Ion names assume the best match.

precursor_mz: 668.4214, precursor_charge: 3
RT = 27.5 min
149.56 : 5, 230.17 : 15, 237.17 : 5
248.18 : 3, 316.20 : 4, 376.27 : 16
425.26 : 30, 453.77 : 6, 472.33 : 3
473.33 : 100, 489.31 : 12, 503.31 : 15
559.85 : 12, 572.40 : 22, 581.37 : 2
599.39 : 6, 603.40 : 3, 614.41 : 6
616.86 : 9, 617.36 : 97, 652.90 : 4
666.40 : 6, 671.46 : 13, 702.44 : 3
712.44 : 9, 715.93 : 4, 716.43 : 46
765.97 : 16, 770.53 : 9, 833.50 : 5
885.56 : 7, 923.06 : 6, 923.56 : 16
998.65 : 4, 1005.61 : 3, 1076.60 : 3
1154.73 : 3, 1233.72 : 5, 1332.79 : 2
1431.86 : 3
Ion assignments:
376.27,y1 +K[TMT6plex]
473.33,y2 +P
237.17,y2^2
572.40,y3 +V
671.46,y4 +V
770.53,y5 +V
885.56,y6 +D
998.65,y7 +L
1154.73,y9 +GV
425.26,b3^2 +[TMT6plex]-FK[TMT6plex]N[Deamidated]
453.77,b4^2 +G
1005.61,b5 +V
503.31,b5^2
559.85,b6^2 +L
1233.72,b7 +D
617.36,b7^2
1332.79,b8 +V
1431.86,b9 +V
716.43,b9^2
765.97,b10^2 +V
230.17,intact tag
Candidate sequences: {"[TMT6plex]-FK[TMT6plex]N[Deamidated]GVLDVVVPK[TMT6plex]": "98%"}
Mods: a TMT 6/10/11-plex tag on the N-terminus, a TMT 6/10/11-plex tag on K2, deamidation on N3 and a TMT 6/10/11-plex tag on K12 | Calculated monoisotopic mass: 2002.2435 Da | Mass error: -0.6 ppm | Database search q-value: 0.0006 | Protein match: Putative heat shock protein (CTHT_0042100, G0SAF6) | Observed mass: 2002.242 Da | Order taken from the database: F1-N3

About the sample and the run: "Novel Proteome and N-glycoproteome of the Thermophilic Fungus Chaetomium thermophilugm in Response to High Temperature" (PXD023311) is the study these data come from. organism=Thermochaetoides thermophila. The sample: strain: CGMCC 3.17990; material: mycelium; medium: CCM medium; time: 3 days growth; temperature: 30, 50 and 55 °C mixed in one TMT set; fraction: 16. The proteins were cleaved with trypsin. These are HCD spectra acquired on Q Exactive Plus.